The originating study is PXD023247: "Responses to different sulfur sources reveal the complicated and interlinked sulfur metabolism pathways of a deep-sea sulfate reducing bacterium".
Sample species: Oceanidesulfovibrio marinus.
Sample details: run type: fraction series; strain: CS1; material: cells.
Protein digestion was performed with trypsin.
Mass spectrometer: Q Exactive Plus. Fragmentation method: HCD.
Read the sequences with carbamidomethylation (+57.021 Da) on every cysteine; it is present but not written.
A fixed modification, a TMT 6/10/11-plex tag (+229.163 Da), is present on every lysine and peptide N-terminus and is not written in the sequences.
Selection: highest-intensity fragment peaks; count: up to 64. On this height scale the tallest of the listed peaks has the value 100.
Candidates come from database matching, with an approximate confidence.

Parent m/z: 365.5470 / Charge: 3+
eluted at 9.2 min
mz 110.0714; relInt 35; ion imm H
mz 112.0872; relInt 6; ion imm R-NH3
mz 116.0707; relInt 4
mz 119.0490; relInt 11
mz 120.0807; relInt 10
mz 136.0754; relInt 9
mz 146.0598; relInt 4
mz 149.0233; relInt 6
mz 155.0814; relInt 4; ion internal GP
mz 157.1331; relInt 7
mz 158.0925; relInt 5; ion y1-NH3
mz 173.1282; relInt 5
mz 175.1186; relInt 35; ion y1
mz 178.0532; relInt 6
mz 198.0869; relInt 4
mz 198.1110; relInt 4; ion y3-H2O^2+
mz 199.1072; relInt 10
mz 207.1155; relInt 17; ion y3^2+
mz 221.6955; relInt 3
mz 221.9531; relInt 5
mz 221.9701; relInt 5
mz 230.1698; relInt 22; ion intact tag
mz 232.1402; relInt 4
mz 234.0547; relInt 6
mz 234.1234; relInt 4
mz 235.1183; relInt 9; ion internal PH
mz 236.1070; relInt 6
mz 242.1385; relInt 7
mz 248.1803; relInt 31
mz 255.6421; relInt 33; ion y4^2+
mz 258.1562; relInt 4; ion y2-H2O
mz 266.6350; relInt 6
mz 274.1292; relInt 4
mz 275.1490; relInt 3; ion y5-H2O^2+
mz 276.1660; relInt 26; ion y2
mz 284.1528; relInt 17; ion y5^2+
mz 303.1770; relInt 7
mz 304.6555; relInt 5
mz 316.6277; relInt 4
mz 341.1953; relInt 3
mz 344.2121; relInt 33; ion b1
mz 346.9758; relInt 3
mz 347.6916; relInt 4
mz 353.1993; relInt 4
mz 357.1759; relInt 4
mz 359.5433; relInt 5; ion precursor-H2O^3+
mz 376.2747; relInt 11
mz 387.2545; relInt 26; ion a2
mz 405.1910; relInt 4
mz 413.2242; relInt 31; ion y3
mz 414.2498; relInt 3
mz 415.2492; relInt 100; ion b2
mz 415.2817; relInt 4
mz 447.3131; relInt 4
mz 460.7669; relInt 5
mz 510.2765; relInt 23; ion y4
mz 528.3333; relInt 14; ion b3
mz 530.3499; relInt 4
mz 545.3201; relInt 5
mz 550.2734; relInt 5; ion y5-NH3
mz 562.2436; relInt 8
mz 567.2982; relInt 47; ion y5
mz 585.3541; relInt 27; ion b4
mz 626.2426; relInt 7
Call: NALGPHTR
Estimated confidence: 0.99
Modified residues: only the fixed ones | Calculated mass: 1093.6195 Da | Intensity explained: 68% | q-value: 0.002 | Protein: Beta-phosphoglucomutase (DQK91_13155, A0A6P1ZF19) | Position in protein: 545-552 | Organism: Oceanidesulfovibrio marinus | Neutral mass: 1093.619 Da | Order not fixed by the main ion series: none